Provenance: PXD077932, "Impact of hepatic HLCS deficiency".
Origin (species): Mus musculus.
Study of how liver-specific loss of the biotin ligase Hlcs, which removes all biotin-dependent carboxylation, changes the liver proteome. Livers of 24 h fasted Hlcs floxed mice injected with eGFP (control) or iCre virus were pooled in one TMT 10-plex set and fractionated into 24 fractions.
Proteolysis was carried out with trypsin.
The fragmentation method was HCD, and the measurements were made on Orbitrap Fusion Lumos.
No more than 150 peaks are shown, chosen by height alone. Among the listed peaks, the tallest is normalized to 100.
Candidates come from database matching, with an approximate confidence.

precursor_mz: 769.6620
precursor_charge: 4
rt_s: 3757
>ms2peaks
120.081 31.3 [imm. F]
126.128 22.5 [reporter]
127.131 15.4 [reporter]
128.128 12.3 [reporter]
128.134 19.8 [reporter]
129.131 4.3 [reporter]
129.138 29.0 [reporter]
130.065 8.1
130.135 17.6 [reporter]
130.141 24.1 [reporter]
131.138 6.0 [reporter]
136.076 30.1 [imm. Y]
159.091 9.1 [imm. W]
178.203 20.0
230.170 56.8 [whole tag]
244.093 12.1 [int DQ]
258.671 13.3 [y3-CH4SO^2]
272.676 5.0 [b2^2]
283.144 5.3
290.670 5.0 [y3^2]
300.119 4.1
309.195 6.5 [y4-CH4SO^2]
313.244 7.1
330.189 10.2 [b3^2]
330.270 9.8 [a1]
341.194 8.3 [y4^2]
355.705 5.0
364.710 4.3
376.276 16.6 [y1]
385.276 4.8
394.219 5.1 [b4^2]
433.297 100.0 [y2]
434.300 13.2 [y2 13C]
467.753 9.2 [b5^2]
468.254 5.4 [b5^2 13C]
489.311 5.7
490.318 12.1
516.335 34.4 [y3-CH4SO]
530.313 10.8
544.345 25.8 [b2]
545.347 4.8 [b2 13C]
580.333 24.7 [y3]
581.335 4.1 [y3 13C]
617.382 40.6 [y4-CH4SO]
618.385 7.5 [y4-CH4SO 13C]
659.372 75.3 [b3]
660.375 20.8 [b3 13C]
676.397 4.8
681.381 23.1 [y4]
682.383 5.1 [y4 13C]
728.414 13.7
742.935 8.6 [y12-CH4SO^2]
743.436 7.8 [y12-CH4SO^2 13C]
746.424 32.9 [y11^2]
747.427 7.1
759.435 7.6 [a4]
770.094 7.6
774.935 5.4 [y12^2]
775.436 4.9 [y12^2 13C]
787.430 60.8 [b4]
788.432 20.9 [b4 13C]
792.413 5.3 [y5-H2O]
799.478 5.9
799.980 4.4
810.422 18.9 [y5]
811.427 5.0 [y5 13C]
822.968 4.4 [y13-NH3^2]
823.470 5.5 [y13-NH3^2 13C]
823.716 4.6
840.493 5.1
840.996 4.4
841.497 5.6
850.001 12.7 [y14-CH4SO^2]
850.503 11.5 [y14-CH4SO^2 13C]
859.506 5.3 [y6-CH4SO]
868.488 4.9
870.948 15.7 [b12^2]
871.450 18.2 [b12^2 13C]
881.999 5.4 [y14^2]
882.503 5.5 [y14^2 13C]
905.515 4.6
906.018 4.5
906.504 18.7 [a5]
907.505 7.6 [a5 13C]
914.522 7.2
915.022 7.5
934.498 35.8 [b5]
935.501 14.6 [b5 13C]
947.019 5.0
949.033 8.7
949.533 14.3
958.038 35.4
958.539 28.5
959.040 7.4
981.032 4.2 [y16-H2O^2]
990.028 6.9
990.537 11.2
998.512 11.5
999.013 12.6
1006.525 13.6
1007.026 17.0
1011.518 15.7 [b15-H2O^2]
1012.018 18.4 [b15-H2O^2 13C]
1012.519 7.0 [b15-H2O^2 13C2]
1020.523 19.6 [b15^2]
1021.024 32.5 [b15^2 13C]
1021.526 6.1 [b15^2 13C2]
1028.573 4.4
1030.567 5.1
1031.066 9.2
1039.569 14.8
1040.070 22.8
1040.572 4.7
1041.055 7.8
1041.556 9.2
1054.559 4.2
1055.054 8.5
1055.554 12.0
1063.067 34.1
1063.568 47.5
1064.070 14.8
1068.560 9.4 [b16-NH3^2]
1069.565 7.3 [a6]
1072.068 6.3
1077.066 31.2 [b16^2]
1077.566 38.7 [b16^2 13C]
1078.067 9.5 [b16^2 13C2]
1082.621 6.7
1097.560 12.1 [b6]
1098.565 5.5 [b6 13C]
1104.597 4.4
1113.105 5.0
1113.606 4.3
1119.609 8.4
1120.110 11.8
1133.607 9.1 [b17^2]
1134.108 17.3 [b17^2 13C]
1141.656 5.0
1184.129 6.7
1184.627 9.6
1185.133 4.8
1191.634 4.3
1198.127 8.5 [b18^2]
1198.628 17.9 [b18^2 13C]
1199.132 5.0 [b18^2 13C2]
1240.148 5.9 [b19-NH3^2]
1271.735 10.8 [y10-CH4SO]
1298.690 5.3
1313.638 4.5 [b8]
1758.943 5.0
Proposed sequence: K(+229.16)WDQFYSETLGRPTTLIETM(+15.99)GK(+229.16)
P(correct): 99%
Could also be: -
Modifications: a TMT 6/10/11-plex tag on K1, oxidation on M20 and a TMT 6/10/11-plex tag on K22
Explained intensity: 69%
Bonds covered: 16 of 21
Neutral mass: 3074.619 Da
Order taken from the database: K1-W2, S7-E8, T9-L10, P13-T15